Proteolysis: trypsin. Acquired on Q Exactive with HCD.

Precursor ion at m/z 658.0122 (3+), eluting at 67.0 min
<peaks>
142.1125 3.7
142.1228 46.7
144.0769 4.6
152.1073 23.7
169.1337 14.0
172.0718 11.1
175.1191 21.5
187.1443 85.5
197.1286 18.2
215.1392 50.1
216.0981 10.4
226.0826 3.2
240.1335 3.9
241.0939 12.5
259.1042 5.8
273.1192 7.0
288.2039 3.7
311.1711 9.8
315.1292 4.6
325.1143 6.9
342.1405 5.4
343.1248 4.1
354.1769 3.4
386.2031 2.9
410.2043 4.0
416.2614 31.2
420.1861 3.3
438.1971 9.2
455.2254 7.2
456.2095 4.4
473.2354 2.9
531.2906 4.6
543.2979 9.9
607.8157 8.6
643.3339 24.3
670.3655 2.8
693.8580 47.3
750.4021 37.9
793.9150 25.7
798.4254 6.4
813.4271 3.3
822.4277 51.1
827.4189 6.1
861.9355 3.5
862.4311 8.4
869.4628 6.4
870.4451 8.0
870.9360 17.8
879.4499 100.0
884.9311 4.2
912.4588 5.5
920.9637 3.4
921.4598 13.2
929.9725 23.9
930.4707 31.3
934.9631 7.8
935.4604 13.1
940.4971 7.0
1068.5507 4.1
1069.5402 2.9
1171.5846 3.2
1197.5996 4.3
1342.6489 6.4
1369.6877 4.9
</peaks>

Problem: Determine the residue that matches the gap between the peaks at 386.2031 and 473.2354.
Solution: A residue mass of 87.0320, that of serine (S), matches the observed gap of 87.0323.

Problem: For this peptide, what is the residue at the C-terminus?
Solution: R = arginine.

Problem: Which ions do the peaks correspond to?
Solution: 175.1191 -> y1 +R; 288.2039 -> y2 +L; 416.2614 -> y3 +Q; 531.2906 -> y4 +D; 543.2979 -> y9 2+; 607.8157 -> y10 2+ +E; 643.3339 -> y11 2+ +A; 693.8580 -> y12 2+ +T; 750.4021 -> y13 2+ +L; 793.9150 -> y14 2+ +S; 822.4277 -> y15 2+ +G; 879.4499 -> y16 2+ +N; 929.9725 -> y17 2+ +T; 215.1392 -> b2 +LT; 386.2031 -> b4 +NG; 473.2354 -> b5 +S; 670.3655 -> y5-NH3; 798.4254 -> y6-NH3; 869.4628 -> y7-NH3; 940.4971 -> y8-NH3; 1197.5996 -> y10-NH3; 1369.6877 -> y12-NH3; 813.4271 -> y15-H2O 2+; 870.4451 -> y16-H2O 2+; 870.9360 -> y16-NH3 2+; 920.9637 -> y17-H2O 2+; 921.4598 -> y17-NH3 2+; 197.1286 -> b2-H2O; 311.1711 -> b3-H2O; 455.2254 -> b5-H2O; 456.2095 -> b5-NH3; 187.1443 -> a2; 144.0769 -> internal NG-CO; 172.0718 -> internal NG; 216.0981 -> internal TN; 241.0939 -> internal NGS-H2O; 259.1042 -> internal NGS; 273.1192 -> internal TNG; 930.4707 -> y17 2+ isotope

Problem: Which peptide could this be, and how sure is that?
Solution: LTNGSLTAEQAAQRDQLR
P(correct): 0.99
Alternative assignments: none found

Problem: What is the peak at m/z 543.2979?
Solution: m/z 543.2979 is assigned as y9 2+, that is, the last 9 residues (QAAQRDQLR), charge 2+.

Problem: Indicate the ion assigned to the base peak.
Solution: m/z 879.4499 is y16 2+: the last 16 residues (NGSLTAEQAAQRDQLR), charge 2+.